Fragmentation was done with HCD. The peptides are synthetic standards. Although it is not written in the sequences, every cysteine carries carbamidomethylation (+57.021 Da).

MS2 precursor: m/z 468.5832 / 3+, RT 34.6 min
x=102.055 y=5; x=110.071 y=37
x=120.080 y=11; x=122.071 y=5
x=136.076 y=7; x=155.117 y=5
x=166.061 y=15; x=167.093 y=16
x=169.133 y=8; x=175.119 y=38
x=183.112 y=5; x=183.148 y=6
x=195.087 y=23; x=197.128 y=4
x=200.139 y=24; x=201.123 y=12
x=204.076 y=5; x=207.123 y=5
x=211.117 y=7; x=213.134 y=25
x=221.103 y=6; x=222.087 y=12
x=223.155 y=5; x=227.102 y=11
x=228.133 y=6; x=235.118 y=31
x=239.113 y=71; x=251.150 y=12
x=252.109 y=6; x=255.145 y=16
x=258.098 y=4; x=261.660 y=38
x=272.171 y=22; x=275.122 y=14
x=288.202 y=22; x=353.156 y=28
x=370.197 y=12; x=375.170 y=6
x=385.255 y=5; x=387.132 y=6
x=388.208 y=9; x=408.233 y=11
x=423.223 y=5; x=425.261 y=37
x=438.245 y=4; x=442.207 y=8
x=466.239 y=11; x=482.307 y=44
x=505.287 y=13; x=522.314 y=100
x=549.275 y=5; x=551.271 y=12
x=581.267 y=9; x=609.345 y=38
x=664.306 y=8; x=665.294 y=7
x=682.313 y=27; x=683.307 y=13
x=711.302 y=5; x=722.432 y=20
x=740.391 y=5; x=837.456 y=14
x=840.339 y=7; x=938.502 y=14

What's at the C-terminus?
R, arginine.

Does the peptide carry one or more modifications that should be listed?
Negative.

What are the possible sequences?
THNLTDLSPHLR
Estimated confidence: secure

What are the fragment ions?
Imm-H (110.071) | y1 (175.119) | internal LS-H2O (183.112) | internal NL-CO (200.139) | internal LS (201.123) | internal PH-CO (207.123) | a2 (211.117) | y3²⁺ (213.134) | b2-H2O (221.103) | internal HL-CO (223.155) | internal NL (228.133) | internal PH (235.118) | b2 (239.113) | internal HL (251.150) | internal HN (252.109) | y4²⁺ (261.660) | y2 (288.202) | b3 (353.156) | y3-NH3 (408.233) | y3 (425.261) | a4 (438.245) | b4 (466.239) | y4-NH3 (505.287) | y4 (522.314) | b5-H2O (549.275) | y5 (609.345) | b6-H2O (664.306) | b6 (682.313) | y6 (722.432) | y7 (837.456) | y8 (938.502)

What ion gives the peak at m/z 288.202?
m/z 288.202: y2, the last 2 residues (LR), charge 1+.

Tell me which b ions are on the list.
b2, b3, b4 and b6.